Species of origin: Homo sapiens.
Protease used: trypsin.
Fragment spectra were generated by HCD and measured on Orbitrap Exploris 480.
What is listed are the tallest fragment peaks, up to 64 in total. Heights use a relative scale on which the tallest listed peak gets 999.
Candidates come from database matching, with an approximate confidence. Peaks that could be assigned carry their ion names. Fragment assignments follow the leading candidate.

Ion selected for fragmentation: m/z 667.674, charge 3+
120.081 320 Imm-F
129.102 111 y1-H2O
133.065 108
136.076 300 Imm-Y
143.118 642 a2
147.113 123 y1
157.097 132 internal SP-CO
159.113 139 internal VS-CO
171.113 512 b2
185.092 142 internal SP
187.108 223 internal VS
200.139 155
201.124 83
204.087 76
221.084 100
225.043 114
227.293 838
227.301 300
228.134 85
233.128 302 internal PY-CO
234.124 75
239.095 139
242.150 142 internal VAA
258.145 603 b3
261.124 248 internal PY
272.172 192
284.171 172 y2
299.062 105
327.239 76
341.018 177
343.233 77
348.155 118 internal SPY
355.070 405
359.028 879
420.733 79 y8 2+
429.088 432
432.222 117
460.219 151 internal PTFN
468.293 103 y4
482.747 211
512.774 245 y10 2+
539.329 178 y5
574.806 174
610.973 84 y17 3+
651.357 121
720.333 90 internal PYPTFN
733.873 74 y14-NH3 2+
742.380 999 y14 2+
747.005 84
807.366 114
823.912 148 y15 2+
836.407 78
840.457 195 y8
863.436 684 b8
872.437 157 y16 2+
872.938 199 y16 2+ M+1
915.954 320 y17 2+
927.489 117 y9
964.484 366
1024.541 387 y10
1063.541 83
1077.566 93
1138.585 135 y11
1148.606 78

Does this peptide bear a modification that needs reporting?
Nope.

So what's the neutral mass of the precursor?
Take the m/z, subtract 1.00728, multiply what remains by 3, and you get 2000.000 Da.

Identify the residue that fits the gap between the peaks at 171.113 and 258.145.
The spacing comes out at 87.032. That corresponds to serine (S), residue mass 87.032.

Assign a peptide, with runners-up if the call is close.
AVSPYPTFNPSSDVAALHK
Match probability: 99%